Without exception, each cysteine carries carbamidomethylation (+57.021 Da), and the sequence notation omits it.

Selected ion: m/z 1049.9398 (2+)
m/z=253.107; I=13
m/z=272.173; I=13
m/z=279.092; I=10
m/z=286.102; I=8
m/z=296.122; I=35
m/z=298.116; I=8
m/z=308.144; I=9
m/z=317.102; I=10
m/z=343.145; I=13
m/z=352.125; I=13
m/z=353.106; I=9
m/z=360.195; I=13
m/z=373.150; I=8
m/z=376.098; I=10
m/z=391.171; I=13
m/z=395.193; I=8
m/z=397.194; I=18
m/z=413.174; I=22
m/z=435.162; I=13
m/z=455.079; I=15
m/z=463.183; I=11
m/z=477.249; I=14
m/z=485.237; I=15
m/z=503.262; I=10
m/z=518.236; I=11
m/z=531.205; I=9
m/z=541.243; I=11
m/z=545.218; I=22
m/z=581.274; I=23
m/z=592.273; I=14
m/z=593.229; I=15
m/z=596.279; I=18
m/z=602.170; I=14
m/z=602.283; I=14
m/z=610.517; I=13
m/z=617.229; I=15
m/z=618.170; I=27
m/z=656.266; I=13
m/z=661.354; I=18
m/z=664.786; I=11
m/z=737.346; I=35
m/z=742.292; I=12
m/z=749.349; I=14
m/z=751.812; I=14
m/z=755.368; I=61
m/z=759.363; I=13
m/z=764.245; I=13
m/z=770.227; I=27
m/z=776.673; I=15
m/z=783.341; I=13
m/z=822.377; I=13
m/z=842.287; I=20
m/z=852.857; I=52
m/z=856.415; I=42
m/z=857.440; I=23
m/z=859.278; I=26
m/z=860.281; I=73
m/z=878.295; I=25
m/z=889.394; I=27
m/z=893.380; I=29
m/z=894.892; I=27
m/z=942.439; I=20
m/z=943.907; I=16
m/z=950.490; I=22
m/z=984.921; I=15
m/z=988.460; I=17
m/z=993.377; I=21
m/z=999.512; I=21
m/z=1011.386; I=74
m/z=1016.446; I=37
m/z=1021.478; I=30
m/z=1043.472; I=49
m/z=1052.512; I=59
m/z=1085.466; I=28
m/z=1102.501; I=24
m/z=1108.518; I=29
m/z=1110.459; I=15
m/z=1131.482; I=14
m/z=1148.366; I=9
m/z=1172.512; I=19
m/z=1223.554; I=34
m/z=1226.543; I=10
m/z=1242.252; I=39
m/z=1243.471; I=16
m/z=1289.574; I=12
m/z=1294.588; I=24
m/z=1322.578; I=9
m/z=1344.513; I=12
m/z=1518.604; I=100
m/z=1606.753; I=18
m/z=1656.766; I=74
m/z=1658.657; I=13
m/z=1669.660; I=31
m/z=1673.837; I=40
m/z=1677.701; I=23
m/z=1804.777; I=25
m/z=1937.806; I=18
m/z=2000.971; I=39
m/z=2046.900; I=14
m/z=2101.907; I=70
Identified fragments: 296.122 = y2, 395.193 = y3, 581.274 = y4, 1243.471 = y10, 1344.513 = y11, 413.174 = b4, 541.243 = b5, 755.368 = b7, 856.415 = b8, 1016.446 = b9, 1518.604 = b14, 852.857 = b15++, 1669.660 = y14-NH3, 737.346 = b7-H2O, 893.380 = b16-H2O++, 373.150 = internal-GEW
Likeliest peptide: SHSTQTLTCNSDGEWVYN, probable
Molecular formula: C87H127N25O34S
Calculated mass: 2097.8698 Da
Precursor mass error: -2.3 ppm
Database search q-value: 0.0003
Neutral mass: 2097.865 Da
Order not fixed by the main ion series: S1-T4, T6-L7, N10-E14, Y17-N18

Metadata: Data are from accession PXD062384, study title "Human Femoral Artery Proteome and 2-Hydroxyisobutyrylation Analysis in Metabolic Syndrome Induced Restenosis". Source species: Homo sapiens. Digestion: trypsin. These spectra were measured on timsTOF Pro. Fragment m/z values are singly charged equivalents where a charge could be assigned, and as recorded otherwise.